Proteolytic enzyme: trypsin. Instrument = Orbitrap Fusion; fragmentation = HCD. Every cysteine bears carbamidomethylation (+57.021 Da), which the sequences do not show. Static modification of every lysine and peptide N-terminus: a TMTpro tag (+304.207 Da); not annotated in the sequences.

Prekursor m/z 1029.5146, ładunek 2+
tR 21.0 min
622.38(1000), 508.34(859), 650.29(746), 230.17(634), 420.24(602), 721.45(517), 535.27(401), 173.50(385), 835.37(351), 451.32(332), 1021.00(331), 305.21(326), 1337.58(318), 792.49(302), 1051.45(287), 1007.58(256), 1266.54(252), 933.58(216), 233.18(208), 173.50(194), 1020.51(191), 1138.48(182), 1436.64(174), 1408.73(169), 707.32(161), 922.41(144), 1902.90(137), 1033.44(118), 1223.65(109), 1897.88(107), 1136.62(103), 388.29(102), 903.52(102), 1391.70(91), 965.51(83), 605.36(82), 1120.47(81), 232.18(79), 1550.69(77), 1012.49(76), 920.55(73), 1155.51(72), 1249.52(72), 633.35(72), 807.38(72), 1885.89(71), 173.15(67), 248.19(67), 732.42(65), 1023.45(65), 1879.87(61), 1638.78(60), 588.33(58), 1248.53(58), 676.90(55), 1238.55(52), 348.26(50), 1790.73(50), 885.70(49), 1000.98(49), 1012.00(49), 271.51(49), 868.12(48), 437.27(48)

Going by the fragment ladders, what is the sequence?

The precursor appears at m/z 1029.5146 with charge 2+; its neutral mass is 2057.015 Da.

Beginning at water plus a proton (19.018), read the y ions from the C-terminus:
y1 451.32: +432.30 = K(+304.21)
y2 508.34: +57.02 = G
y3 622.38: +114.04 = N
y4 721.45: +99.07 = V
y5 792.49: +71.04 = A
y6 920.55: +128.06 = Q
y7 1007.58: +87.03 = S
y8 1136.62: +129.04 = E
y9 1223.65: +87.03 = S
y11 1408.73: +185.08 = possibly A + N, or G + Q (order not shown)
y13 1638.78: +230.05 = perhaps D + D
Between the last y ion and the whole peptide (MH+): 419.24 = D with the terminal +304.21

b ions in order from the N-terminus, measured from a proton (1.007):
b1 420.24: +419.23 = D with the terminal +304.21
b2 535.27: +115.03 = D
b3 650.29: +115.02 = D
b4 707.32: +57.03 = G
b5 835.37: +128.05 = Q
b6 922.41: +87.04 = S
b7 1051.45: +129.04 = E
b8 1138.48: +87.03 = S
b9 1266.54: +128.06 = Q
b10 1337.58: +71.04 = A
b11 1436.64: +99.06 = V
b12 1550.69: +114.05 = N
Gap between the last b ion and the whole peptide (MH+, less water): 489.32 = possibly G + K(+304.21) (order not shown)

The matched peptide is DDDGQSESQAVNGK, calculated mass 2057.016 Da.

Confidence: near certain
Identified fragments: y1 = 451.32 | y2 = 508.34 | y3 = 622.38 | y4 = 721.45 | y5 = 792.49 | y6 = 920.55 | y7 = 1007.58 | y8 = 1136.62 | y9 = 1223.65 | y11 = 1408.73 | y13 = 1638.78 | b1 = 420.24 | b2 = 535.27 | b3 = 650.29 | b4 = 707.32 | b5 = 835.37 | b6 = 922.41 | b7 = 1051.45 | b8 = 1138.48 | b9 = 1266.54 | b10 = 1337.58 | b11 = 1436.64 | b12 = 1550.69 | y3-NH3 = 605.36 | y6-NH3 = 903.52 | y11-NH3 = 1391.70 | b7-H2O = 1033.44 | b8-H2O = 1120.47 | b9-H2O = 1248.53 | b9-NH3 = 1249.52 | a5 = 807.38 | a7 = 1023.45 | a9 = 1238.55 | precursor-H2O^2 = 1020.51 | precursor-NH3^2 = 1021.00 | intact tag = 305.21